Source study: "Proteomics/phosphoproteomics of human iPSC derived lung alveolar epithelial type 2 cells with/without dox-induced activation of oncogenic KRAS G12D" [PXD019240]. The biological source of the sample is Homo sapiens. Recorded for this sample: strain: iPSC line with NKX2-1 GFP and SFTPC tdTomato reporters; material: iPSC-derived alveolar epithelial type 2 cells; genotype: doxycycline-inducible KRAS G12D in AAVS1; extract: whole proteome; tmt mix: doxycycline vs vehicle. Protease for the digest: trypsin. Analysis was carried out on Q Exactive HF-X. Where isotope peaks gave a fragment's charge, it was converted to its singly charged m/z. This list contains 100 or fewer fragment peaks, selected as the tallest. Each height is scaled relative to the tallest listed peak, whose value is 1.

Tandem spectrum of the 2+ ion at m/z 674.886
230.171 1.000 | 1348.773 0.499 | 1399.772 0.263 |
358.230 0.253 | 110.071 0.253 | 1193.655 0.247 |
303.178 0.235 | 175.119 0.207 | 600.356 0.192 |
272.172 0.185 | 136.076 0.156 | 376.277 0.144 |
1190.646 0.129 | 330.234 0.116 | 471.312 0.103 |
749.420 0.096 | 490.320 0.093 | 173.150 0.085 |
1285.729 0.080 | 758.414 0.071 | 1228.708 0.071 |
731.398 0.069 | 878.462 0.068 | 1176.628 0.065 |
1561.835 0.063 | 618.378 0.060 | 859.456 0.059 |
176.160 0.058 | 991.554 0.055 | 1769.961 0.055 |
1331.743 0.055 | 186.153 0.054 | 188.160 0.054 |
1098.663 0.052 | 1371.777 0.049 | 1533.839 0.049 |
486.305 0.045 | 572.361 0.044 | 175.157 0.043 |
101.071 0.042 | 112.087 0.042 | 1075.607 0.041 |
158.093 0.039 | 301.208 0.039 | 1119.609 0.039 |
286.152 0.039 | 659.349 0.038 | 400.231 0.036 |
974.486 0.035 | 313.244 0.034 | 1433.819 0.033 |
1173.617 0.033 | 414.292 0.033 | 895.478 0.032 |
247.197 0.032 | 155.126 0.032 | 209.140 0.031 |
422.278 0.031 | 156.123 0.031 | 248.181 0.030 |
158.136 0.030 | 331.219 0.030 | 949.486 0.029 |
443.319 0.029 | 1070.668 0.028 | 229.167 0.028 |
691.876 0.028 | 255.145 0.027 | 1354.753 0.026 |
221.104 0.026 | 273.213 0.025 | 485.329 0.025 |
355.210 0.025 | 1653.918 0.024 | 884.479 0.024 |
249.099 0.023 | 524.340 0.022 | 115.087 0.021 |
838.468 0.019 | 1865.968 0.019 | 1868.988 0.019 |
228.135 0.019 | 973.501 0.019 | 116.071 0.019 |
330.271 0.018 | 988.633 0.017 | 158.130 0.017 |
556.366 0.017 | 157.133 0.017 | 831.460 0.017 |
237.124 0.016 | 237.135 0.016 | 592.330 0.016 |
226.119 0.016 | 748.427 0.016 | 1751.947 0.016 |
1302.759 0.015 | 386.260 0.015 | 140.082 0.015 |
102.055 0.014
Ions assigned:
m/z 101.07: imm Q
m/z 102.06: imm E
m/z 230.17: tag ion
m/z 330.23: a(1)
m/z 358.23: b(1)
m/z 376.28: y(1)
m/z 443.32: a(2)
m/z 471.31: b(2)
m/z 490.32: y(2)
m/z 572.36: a(3)
m/z 600.36: b(3)
m/z 618.38: y(3)
m/z 731.40: b(4)
m/z 749.42: y(4)
m/z 831.46: a(5)
m/z 859.46: b(5)
m/z 878.46: y(5)
m/z 973.50: b(6)
m/z 991.55: y(6)
m/z 1348.77: precursor
Possible identities:
#1 [+229.1629]-QLEMQNK[+229.1629] (99%)
PTMs: a TMT 6/10/11-plex tag on the N-terminus and a TMT 6/10/11-plex tag on K7
Matched intensity: 42%
Bond coverage: 6 of 6
Protein: Kinesin-like protein KIF23 (KIF23, Q02241)
Protein positions: 637-643
Observed mass: 1347.757 Da